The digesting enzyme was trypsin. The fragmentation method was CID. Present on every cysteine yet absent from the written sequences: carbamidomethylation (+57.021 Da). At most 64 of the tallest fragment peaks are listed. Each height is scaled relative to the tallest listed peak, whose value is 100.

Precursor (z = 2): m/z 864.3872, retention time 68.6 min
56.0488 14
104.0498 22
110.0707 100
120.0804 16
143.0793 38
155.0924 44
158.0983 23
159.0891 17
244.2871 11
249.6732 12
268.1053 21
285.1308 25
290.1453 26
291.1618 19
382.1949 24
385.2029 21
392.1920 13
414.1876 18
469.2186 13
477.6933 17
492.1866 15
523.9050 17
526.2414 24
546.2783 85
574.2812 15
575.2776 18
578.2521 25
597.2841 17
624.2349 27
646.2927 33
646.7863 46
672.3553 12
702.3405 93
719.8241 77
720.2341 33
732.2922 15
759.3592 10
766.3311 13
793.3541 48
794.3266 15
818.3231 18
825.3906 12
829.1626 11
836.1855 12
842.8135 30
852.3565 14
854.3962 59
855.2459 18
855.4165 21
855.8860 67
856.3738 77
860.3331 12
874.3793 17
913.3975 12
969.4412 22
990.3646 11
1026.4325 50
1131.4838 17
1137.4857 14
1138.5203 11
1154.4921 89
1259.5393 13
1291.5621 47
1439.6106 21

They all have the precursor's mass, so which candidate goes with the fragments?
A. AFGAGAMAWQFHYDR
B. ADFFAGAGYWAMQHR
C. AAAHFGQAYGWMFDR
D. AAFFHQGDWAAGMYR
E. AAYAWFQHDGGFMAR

D, AAFFHQGDWAAGMYR. Matched b and y ions stand at 4 for A, 0 for B, 6 for C, 19 for D and 2 for E.

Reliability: probable, 90%
What each peak is:
* 104.0498 = Imm-M
* 110.0707 = Imm-H
* 120.0804 = Imm-F
* 143.0793 = b2
* 159.0891 = Imm-W
* 290.1453 = b3
* 469.2186 = y3
* 526.2414 = y4
* 546.2783 = a5
* 574.2812 = b5
* 597.2841 = y5
* 646.2927 = y11^2+
* 702.3405 = b6
* 719.8241 = y12^2+
* 759.3592 = b7
* 793.3541 = y13^2+
* 854.3962 = y7
* 855.8860 = precursor-17^2+
* 856.3738 = b8-18
* 874.3793 = b8
* 969.4412 = y8
* 1026.4325 = y9
* 1131.4838 = b10
* 1137.4857 = y10-17
* 1154.4921 = y10
* 1259.5393 = b12
* 1291.5621 = y11